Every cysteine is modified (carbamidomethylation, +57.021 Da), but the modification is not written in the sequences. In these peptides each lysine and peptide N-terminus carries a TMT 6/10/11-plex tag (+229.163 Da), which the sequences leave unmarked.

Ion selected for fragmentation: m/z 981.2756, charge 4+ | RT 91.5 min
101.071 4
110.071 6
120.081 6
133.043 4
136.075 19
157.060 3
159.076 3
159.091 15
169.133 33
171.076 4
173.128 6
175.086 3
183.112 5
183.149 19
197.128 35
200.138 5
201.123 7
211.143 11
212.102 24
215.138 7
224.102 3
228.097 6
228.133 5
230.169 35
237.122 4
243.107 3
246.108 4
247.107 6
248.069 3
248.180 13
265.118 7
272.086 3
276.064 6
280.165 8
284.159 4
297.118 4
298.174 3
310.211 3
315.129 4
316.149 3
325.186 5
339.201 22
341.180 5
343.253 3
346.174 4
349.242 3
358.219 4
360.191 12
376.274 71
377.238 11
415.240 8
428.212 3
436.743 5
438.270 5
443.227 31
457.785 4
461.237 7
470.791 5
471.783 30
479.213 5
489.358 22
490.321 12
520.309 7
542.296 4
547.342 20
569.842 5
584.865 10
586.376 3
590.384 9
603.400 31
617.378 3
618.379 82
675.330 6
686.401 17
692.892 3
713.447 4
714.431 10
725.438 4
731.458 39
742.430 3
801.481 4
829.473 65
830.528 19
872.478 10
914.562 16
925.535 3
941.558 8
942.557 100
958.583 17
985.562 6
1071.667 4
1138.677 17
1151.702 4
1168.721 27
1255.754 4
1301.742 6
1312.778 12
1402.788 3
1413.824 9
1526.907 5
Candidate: FLGAPNLPVYTVDCSSSGTSILTGSPIQVQNIK [99%]
Modified residues: only the fixed ones; Elemental formula: C169[13C]8H287N41[15N]2O54S; Calculated monoisotopic mass: 3921.0963 Da; Precursor error: -5.9 ppm; Share of listed intensity explained: 82%; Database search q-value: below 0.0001; Species: Mus musculus; Residues the ladder does not order: P5-N6, P8-V9, V12-I21
Marked peaks:
376.27 y1
489.36 y2
603.40 y3
731.46 y4
830.53 y5
958.58 y6
1071.67 y7
1168.72 y8
584.87 y8(2+)
1255.75 y9
1312.78 y10
1413.82 y11
1526.91 y12
377.24 b1
490.32 b2
547.34 b3
618.38 b4
829.47 b6
942.56 b7
1138.68 b9
1301.74 b10
1402.79 b11
586.38 y3-NH3
713.45 y4-H2O
714.43 y4-NH3
941.56 y6-NH3
1151.70 y8-NH3
925.54 b7-NH3
349.24 a1
590.38 a4
801.48 a6
914.56 a7
159.08 GT internal
169.13 PV-CO internal
173.13 TV-CO internal
183.11 TV-H2O internal
183.15 LP-CO internal
197.13 PV internal
200.14 NL-CO internal
201.12 TV internal
211.14 LP internal
212.10 PN internal
215.14 LT internal
228.10 SGT-H2O internal
228.13 NL internal
237.12 YT-CO internal
243.11 QN internal
246.11 SGT internal
247.11 YT-H2O internal
248.07 CS internal
265.12 YT internal
276.06 DC internal
280.17 SPI-H2O internal
298.17 SPI internal
310.21 LPV internal
316.15 TVD internal
325.19 PNL internal
339.20 PIQ internal
360.19 PVY internal
438.27 PIQV internal
461.24 PVYT internal
479.21 YTVD internal
675.33 PVYTVD internal
101.07 immonium Q
120.08 immonium F
133.04 immonium C(cam)
136.08 immonium Y
230.17 whole tag

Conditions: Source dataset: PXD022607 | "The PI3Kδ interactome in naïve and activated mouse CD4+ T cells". Source organism: Mus musculus. The sample: material: CD4+ T cell blasts; extract: streptavidin affinity purification; mixed: p110δ-AviTag vs control pull-down, unstimulated vs TCR-stimulated. The enzyme used for digestion was trypsin. The peptide ions were fragmented by HCD; the mass spectrometer was Q Exactive Plus.